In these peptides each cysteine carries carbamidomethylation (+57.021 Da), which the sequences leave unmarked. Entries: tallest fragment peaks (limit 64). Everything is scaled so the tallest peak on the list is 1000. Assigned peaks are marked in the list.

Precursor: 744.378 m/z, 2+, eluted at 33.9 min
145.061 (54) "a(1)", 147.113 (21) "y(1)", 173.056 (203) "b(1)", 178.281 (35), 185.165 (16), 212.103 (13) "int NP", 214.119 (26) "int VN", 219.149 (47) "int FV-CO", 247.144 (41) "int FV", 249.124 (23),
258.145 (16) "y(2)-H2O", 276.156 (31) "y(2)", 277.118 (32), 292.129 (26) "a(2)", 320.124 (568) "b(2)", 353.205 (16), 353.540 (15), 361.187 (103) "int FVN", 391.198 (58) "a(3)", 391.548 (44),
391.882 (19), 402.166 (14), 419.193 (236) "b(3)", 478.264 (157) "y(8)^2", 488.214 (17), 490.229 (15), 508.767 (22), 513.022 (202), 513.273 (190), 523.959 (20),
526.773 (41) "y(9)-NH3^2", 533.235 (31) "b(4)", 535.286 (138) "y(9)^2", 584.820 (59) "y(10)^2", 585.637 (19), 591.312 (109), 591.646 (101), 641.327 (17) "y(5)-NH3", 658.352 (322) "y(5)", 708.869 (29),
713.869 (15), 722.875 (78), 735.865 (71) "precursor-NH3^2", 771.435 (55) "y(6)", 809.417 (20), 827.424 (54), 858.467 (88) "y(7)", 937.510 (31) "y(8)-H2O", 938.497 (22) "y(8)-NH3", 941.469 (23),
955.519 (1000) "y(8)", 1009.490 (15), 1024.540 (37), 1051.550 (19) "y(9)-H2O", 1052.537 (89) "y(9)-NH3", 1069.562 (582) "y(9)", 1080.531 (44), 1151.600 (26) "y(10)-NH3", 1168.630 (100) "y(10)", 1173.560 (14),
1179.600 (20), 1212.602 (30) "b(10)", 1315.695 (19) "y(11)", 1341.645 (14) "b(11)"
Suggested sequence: (+43.01)-EFVNPSLPREEK
How sure: 0.90
Lower-ranked matches: none found
Mods: carbamylation on the N-terminus; Calculated mass: 1486.7416 Da; Cleavages seen: 9 of 11; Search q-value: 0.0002; Protein's organism: Homo sapiens; Observed mass: 1486.741 Da

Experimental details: The study's record names Homo sapiens and Mus musculus. Experimental condition: genotype: JMJD5 wild type. Digestion protease: trypsin. MS2 spectra: HCD, acquired on Orbitrap Fusion Lumos.